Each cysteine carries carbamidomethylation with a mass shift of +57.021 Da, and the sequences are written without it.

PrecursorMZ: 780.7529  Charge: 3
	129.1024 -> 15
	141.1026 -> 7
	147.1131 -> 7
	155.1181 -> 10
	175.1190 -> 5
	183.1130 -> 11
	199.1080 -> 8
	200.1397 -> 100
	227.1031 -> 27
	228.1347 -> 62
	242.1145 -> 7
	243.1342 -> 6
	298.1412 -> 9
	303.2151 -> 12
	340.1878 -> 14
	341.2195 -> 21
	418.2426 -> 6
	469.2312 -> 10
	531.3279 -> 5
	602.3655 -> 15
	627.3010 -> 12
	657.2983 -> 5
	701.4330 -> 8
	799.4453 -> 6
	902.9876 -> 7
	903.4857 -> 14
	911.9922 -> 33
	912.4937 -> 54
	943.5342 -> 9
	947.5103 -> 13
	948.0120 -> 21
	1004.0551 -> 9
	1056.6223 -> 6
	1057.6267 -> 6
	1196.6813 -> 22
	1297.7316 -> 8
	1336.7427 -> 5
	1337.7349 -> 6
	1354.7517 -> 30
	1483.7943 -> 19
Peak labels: nothing assigned
Likeliest peptide: no reliable match

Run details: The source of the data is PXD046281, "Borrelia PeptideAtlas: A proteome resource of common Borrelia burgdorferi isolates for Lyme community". The specimen is from Borreliella burgdorferi.